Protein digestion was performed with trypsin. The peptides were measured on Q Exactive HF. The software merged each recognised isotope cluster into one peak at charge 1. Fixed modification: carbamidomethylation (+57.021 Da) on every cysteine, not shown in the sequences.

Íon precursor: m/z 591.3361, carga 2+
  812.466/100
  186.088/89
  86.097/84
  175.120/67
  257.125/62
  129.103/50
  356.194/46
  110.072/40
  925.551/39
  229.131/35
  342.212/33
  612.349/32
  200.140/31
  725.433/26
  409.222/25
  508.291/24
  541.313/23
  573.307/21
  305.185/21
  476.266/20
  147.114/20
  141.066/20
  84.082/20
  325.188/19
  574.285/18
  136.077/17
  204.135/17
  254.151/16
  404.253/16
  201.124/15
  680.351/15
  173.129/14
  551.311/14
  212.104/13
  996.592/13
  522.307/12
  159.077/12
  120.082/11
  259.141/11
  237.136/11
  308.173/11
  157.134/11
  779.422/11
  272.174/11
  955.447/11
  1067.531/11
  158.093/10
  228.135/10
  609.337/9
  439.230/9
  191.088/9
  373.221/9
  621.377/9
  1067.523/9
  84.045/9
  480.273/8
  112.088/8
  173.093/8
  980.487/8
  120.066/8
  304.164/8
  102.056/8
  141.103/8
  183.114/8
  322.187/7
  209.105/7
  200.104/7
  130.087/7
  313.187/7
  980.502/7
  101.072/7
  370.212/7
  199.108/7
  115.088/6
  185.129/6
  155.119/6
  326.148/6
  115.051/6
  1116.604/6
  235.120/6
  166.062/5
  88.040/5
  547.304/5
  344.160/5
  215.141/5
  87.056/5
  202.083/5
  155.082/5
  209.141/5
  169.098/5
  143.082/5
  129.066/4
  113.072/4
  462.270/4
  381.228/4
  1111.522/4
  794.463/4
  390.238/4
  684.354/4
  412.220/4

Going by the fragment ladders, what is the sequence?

The uncharged mass of the precursor at m/z 591.3361 (2+) is 1180.658 Da.

Series: y; read from: C-terminus; start: water plus a proton (19.018):
y1 147.114: +128.096 = K
y2 204.135: +57.021 = G
y3 305.185: +101.050 = T
y4 404.253: +99.068 = V
y5 541.313: +137.060 = H
y6 612.349: +71.036 = A
y7 725.433: +113.084 = L/I
y8 812.466: +87.033 = S
y9 925.551: +113.085 = L/I
y10 996.592: +71.041 = A
Subtract the last y ion from the whole peptide (MH+): 185.07 = a gap (could be A + N, or G + Q, in either order)

The b series goes from the N-terminus, and its starting value is a proton (1.007):
b 115.051: +114.044 = a gap consistent with N, or G + G
b 186.088: +71.037 = A
b 257.125: +71.037 = A
b 370.212: +113.087 = L/I

These singly charged ions give only part of the sequence: {114.044}AALSLAHVTGK. L stands for leucine or isoleucine, which have the same mass.

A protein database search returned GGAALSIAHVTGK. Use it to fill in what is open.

Gap 114.044 -> GG (114.043)
Its calculated mass is 1180.656 Da, and the precursor gives 1180.658.

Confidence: very high, 99%
Annotated peaks:
y1 147.114
y2 204.135
y3 305.185
y4 404.253
y5 541.313
y6 612.349
y7 725.433
y8 812.466
y9 925.551
y10 996.592
b2 115.051
b3 186.088
b4 257.125
b5 370.212
y1-H2O 129.103
y1-NH3 130.087
y8-H2O 794.463
b6-H2O 439.230
a2 87.056
a3 158.093
a4 229.131
a5 342.212
GAA internal 200.104
AHV internal 308.173
GAAL internal 313.187
IAH internal 322.187
SIAH internal 409.222
Imm-K-NH3 84.082
Imm-L/I 86.097
Imm-H 110.072